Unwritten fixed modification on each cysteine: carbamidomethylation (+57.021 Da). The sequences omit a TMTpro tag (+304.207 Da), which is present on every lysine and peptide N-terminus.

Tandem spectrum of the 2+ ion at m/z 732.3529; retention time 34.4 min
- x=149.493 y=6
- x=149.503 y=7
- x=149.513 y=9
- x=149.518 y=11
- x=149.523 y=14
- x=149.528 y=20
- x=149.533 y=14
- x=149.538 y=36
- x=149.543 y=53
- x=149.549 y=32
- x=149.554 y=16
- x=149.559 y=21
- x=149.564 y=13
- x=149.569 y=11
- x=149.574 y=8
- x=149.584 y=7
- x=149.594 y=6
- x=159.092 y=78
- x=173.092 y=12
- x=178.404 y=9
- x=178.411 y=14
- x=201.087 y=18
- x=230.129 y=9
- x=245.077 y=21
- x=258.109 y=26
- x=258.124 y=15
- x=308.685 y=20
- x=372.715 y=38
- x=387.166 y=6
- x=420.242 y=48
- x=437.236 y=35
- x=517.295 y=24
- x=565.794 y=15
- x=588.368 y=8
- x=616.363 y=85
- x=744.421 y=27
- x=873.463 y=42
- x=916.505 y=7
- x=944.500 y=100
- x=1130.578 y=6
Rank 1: DPVQEAWAED
Est. probability: 0.99
Molecular formula: C58[13C]7H95N13[15N]2O23 | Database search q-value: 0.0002 | Protein: Pyruvate kinase PKM (PKM, P14618) | Measured neutral mass: 1462.691 Da | Termini: one end was not made by the enzyme | Stretches of unproven order: A8-D10
Explained peaks: 159.092 is immonium W, 173.092 is internal EA-CO, 201.087 is internal EA, 230.129 is internal AW-CO, 245.077 is y2-H2O, 258.109 is internal QE, 258.124 is internal AW, 387.166 is internal EAW, 420.242 is b1, 517.295 is b2, 588.368 is a3, 616.363 is b3, 744.421 is b4, 873.463 is b5, 916.505 is a6, 944.500 is b6, 1130.578 is b7

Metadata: The sample was taken from Homo sapiens. Sample conditions: strain: HCT116; material: cell lysate; extract: soluble fraction after 48-58 °C heat gradient; multiplexed treatments: water control, O-acetyl-ADP-ribose, ADP-ribose, nicotinamide, NAD, AMP (1 mM each). Proteolytic enzyme: trypsin. Fragment spectra were generated by HCD and measured on Orbitrap Fusion Lumos.